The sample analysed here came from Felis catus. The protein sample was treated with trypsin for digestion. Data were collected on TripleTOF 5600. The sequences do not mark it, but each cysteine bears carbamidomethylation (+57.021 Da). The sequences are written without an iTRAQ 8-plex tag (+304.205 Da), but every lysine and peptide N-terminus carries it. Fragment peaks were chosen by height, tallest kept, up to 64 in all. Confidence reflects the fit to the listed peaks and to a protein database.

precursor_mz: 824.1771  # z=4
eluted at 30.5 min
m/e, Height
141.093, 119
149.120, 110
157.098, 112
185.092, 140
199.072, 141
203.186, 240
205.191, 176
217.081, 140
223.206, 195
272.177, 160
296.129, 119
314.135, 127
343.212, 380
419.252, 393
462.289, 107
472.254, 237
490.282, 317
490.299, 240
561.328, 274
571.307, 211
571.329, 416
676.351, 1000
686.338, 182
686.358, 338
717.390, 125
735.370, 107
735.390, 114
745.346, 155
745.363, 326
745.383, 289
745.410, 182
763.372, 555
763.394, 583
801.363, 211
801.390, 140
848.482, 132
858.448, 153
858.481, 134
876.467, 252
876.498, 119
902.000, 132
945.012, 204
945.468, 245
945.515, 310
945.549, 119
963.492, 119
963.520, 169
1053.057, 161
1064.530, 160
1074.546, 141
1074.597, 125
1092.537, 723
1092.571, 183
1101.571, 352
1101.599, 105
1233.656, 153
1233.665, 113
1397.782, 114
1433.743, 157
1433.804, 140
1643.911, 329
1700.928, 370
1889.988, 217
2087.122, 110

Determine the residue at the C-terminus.
The residue is arginine (R).

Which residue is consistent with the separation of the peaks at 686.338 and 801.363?
The spacing of 115.025 matches aspartate (D), whose residue mass is 115.027.

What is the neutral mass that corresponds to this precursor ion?
The expression (m/z − 1.00728) × 4 evaluates to 3292.679 Da.

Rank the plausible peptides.
NAADSISEPSESTGPITVKDDVEAPR
Reliability: secure

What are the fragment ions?
| m/z | ion |
|---|---|
| 157.098 | internal PS-28 |
| 185.092 | internal PS |
| 199.072 | internal SE-18 |
| 217.081 | internal SE |
| 272.177 | y2 |
| 314.135 | internal SEP |
| 343.212 | y3 |
| 419.252 | b1 |
| 462.289 | a2 |
| 472.254 | y4 |
| 490.299 | b2 |
| 561.328 | b3 |
| 571.329 | y5 |
| 676.351 | b4 |
| 686.338 | y6 |
| 717.390 | y10^2 |
| 735.390 | a5 |
| 745.383 | b5-18 |
| 763.394 | b5 |
| 801.363 | y7 |
| 858.448 | b6-18 |
| 876.467 | b6 |
| 945.012 | y15^2 |
| 945.515 | y15^2 M+1 |
| 963.492 | b7 |
| 1053.057 | y17^2 |
| 1074.546 | b8-18 |
| 1092.537 | b8 |
| 1092.571 | y18-18^2 |
| 1101.571 | y18^2 |
| 1233.665 | y8 |
| 1433.804 | y10 |
| 1643.911 | y12 |
| 1700.928 | y13 |
| 2087.122 | y17-18 |